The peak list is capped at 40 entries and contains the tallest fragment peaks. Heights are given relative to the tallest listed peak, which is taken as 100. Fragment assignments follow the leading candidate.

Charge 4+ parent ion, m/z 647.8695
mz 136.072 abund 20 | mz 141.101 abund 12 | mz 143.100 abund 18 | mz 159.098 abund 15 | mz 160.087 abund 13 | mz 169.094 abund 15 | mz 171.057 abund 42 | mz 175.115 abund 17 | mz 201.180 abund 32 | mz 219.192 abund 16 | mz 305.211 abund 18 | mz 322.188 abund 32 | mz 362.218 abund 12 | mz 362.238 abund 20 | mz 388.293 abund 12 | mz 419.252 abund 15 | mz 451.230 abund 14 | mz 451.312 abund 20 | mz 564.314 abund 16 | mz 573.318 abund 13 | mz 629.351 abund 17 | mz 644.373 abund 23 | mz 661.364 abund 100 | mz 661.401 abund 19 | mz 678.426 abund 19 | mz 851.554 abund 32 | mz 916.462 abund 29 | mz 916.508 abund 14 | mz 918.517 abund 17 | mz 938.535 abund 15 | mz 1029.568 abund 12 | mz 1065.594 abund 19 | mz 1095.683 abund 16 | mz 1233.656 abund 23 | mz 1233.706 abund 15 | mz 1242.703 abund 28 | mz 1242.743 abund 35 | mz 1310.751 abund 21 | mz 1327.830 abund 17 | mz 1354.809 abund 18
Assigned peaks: 322.188 = y2+ | 451.230 = y3+ | 564.314 = y4+ | 661.364 = y5+ | 918.517 = y8+ | 1233.656 = y11+ | 1065.594 = y16++ | 362.238 = b1+ | 1242.743 = b6+ | 629.351 = b4-H2O+ | 305.211 = tag ion
Peptide matches:
1) [iTRAQ8plex]-GPSTYK[iTRAQ8plex]IPAFGSIPIEFR (99%)
Modifications: an iTRAQ 8-plex tag on the N-terminus and an iTRAQ 8-plex tag on K6
Molecular formula: C108[13C]14H190N28[15N]2O31
Calculated mass: 2587.4624 Da
Precursor mass error: -5.2 ppm
Intensity explained: 36%
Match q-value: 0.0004
Taxon: Mus musculus
Stretches of unproven order: S3-K6, P8-F10, G11-I13, F17-R18

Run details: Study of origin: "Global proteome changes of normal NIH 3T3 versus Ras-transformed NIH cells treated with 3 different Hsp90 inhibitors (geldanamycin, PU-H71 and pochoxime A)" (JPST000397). The sample analysed here came from Mus musculus. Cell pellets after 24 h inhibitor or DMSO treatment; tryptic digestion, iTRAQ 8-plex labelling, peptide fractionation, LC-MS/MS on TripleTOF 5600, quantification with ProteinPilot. Sample conditions: material: cultured fibroblast cells; time: 24 h treatment; medium: DMEM with 10% fetal bovine serum; mixed in run: normal NIH-3T3 and Ras-transformed NIH-3T3 cells treated with vehicle (DMSO), geldanamycin, PU-H71 or pochoxime A. The digestion used trypsin. These spectra were measured on TripleTOF 5600.